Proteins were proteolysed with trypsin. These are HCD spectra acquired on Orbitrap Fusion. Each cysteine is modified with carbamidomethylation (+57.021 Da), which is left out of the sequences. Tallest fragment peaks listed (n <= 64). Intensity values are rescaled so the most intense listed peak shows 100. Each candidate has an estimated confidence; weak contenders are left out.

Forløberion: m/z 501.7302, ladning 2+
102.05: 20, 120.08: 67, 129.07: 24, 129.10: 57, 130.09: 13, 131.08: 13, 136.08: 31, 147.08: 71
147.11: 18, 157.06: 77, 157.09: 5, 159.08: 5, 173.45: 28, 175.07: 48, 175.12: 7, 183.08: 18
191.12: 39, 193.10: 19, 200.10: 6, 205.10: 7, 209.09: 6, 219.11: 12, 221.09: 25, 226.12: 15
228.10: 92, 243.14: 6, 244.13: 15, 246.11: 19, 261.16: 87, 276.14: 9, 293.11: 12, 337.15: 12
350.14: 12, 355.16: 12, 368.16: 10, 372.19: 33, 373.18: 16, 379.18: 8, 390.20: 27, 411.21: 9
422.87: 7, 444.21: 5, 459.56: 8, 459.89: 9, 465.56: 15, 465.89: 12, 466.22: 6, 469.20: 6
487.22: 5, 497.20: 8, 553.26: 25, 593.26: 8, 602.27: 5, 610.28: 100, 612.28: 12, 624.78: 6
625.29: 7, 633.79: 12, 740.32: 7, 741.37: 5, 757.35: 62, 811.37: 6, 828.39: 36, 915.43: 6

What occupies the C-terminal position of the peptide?
K = lysine.

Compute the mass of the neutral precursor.
That works out to 1001.446 Da: (m/z − 1.00728) × 2.

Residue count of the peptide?
9 residues in total.

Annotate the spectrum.
y5 610.28
b3-H2O 228.10
y2 261.16
b2-H2O 157.06
a2 147.08
imm(F) 120.08
y6 757.35
y1-H2O 129.10
b2 175.07
int AF-CO 191.12
y7 828.39
y3-H2O 372.19
imm(Y) 136.08
y3 390.20
int GY 221.09
y4 553.26
imm(E) 102.05
int GY-CO 193.10
b3 246.11
y1 147.11
y2-NH3 244.13
int SA-CO 131.08
y1-NH3 130.09
int GYE 350.14
int YE 293.11
int AF 219.11
int FGY 368.16
int AFG 276.14
y6 2+ 379.18
y5-NH3 593.26
int FGYE 497.20
int FG 205.10
y6-NH3 740.32
y7-NH3 811.37
y8 915.43
int SA 159.08

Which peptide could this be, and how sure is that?
SSAFGYENK - 0.99

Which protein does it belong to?
Hep/Hag repeat protein (HMPREF0397_0351, D5RAW6), residues 50 to 58.